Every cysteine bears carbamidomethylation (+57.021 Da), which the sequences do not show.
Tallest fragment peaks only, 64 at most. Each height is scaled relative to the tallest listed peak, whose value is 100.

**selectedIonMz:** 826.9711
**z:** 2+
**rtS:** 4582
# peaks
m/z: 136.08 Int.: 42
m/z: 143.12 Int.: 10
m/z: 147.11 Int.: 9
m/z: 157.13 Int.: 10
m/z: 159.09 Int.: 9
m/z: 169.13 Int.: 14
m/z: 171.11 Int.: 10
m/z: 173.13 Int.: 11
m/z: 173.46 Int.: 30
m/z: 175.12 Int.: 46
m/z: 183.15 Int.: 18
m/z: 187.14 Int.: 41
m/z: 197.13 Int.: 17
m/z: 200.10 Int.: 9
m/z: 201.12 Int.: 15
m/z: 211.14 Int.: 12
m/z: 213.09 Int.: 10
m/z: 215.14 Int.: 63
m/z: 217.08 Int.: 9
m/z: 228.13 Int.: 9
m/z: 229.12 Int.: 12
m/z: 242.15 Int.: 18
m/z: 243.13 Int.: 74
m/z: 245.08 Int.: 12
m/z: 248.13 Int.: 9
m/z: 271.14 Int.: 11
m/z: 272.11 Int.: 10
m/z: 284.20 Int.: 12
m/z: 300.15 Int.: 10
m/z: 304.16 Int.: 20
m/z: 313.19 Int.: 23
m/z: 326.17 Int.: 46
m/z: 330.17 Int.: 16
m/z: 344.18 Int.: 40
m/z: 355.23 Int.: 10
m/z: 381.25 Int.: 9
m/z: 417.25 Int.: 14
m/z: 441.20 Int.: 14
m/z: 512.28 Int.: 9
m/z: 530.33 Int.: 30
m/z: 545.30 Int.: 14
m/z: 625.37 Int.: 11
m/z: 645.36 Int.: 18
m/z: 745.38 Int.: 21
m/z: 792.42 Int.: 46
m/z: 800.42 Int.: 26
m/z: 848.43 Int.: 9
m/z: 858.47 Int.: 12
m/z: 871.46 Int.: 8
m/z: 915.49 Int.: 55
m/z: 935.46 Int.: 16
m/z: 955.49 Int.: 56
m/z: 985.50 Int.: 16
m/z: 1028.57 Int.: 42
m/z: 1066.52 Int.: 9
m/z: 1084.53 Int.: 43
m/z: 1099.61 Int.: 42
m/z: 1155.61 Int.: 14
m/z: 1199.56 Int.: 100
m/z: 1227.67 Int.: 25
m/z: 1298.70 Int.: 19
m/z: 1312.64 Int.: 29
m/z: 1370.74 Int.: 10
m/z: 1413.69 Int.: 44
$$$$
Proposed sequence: IGIAAQALGLAEGALER
ID confidence: high
Modified residues: none; Formula: C72H125N21O23; Error: +1.2 ppm; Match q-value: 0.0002; Neutral mass: 1651.928 Da; Order taken from the database: I1-G2, A11-E12, G13-A14
Peak annotations:
y1+	175.12
y2+	304.16
y3+	417.25
y5+	545.30
y7+	745.38
y8+	858.47
y9+	915.49
y10+	1028.57
y11+	1099.61
y12+	1227.67
y13+	1298.70
b2+	171.11
b3+	284.20
b4+	355.23
b7+	625.37
a2+	143.12
internal-GIA	242.15
internal-AAQ	271.14
internal-QAL	313.19

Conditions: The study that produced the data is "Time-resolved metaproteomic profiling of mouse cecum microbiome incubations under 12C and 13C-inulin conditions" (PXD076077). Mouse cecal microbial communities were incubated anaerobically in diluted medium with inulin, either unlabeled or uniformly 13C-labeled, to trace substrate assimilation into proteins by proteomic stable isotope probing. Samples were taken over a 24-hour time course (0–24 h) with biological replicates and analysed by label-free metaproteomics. The sample was digested using trypsin. Setup: Orbitrap Fusion, HCD.